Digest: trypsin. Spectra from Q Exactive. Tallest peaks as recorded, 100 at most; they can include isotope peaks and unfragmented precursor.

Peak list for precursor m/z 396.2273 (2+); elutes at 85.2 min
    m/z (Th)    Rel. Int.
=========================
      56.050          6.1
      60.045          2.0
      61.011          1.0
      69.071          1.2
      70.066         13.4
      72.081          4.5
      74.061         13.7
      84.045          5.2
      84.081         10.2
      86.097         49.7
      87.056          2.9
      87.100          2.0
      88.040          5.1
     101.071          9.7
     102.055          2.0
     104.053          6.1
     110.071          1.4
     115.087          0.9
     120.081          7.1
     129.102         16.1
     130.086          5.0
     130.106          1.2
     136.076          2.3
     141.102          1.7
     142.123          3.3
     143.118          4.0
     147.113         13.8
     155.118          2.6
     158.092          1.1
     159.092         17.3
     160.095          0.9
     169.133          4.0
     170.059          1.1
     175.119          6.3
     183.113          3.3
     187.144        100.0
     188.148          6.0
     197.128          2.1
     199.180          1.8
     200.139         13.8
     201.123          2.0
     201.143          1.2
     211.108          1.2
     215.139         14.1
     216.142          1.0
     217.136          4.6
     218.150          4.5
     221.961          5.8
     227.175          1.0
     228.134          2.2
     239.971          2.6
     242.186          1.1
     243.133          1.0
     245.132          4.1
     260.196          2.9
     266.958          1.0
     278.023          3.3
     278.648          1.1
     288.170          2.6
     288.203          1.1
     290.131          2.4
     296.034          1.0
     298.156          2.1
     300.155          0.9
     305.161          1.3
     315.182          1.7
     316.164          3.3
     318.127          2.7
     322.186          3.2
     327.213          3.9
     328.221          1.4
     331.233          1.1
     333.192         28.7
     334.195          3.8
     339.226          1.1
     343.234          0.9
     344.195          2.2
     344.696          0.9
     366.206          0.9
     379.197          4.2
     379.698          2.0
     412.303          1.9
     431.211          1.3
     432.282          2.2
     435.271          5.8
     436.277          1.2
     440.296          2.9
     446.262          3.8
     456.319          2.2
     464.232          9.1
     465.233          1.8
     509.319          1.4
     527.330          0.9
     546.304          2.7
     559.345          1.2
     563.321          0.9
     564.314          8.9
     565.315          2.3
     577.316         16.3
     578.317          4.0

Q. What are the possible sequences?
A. TLLMASR, 0.90

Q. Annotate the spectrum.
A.
ion	m/z
imm S	60.045
a1	74.061
imm L/I	86.097
imm L/I isotope	87.100
imm M	104.053
y1-17	158.092
y1	175.119
a2	187.144
a2 isotope	188.148
b2-18	197.128
LL-28 internal	199.180
b2	215.139
b2 isotope	216.142
LM-28 internal	217.136
LL internal	227.175
LM internal	245.132
y3-18	315.182
y3-17	316.164
b3	328.221
y3	333.192
y3 isotope	334.195
y4	464.232
y4 isotope	465.233
y5	577.316
y5 isotope	578.317

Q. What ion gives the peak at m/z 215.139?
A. m/z 215.139, ion b2, the first 2 residues (TL), charge 1+.

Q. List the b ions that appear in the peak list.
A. b2 and b3.

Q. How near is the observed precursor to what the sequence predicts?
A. Error in ppm: +3.7 (calculated m/z 396.2258).